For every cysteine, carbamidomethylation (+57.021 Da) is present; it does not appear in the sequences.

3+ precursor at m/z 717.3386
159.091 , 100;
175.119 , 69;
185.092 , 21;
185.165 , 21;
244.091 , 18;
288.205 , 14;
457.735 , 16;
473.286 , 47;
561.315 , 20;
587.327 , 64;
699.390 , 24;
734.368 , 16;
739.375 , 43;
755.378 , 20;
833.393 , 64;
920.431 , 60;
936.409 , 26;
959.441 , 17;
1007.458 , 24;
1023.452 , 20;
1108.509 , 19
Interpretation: KPDPLM(+15.99)GWTTSSDMNGQIR (prob. 99%)
Calculated mass: 2148.9932 Da; Error: +0.3 ppm; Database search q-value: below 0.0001; Species: Caulobacter vibrioides; Observed mass: 2148.994 Da
Peaks accounted for: y1 at 175.119, y2 at 288.205, y4 at 473.286, y5 at 587.327, y7 at 833.393, y8 at 920.431, y9 at 1007.458, y10 at 1108.509, b7 at 755.378, imm. W at 159.091

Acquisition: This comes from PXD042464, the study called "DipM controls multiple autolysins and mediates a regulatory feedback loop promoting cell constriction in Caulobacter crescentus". Organism of origin: Caulobacter vibrioides. Sample conditions: strain: NA1000 derivative; material: cells; extract: anti-FLAG co-immunoprecipitation after formaldehyde crosslinking. Protein cleavage by trypsin. Acquisition: HCD on Q Exactive Plus.